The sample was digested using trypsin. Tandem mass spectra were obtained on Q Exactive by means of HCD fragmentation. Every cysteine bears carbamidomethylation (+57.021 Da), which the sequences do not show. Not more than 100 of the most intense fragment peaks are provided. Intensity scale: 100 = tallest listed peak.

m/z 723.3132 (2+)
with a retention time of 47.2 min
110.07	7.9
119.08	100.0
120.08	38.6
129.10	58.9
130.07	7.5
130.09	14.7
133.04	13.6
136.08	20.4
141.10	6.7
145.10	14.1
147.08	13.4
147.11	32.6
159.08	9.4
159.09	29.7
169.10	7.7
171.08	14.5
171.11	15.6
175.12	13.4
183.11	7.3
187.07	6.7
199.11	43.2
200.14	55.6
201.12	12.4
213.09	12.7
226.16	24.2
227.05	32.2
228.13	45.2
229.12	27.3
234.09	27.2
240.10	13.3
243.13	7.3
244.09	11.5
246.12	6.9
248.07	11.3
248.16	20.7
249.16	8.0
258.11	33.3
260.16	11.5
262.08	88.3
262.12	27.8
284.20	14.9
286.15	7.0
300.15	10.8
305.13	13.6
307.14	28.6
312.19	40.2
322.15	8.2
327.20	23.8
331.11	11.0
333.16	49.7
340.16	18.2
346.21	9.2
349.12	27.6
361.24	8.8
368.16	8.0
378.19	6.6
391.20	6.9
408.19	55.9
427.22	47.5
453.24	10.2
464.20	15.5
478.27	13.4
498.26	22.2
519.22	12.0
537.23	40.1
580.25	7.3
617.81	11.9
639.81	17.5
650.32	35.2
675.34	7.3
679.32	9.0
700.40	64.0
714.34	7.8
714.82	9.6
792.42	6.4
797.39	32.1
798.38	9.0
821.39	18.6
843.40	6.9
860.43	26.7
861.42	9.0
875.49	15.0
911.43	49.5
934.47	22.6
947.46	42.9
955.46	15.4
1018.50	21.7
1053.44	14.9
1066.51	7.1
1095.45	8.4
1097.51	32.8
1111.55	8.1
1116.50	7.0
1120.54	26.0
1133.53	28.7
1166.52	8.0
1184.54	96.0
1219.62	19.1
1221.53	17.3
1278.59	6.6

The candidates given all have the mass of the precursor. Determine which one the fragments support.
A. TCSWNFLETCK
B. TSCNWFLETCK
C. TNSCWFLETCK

Choose A, TCSWNFLETCK.

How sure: very strong
Assignments: 120.08 [immonium F]; 129.10 [y1-H2O]; 130.09 [y1-NH3]; 133.04 [immonium C(cam)]; 147.11 [y1]; 159.09 [immonium W]; 234.09 [a2]; 262.08 [b2]; 307.14 [y2]; 331.11 [b3-H2O]; 349.12 [b3]; 408.19 [y3]; 519.22 [y4-H2O]; 537.23 [y4]; 650.32 [y5]; 797.39 [y6]; 911.43 [y7]; 1097.51 [y8]; 1166.52 [y9-H2O]; 1184.54 [y9]
Further peaks fit a co-eluting peptide: NIVWISECVAQK (2+), giving 228.13 [b2]; 327.20 [b3]; 346.21 [y3]; 821.39 [y7]; 934.47 [y8]; 1120.54 [y9]; 1219.62 [y10]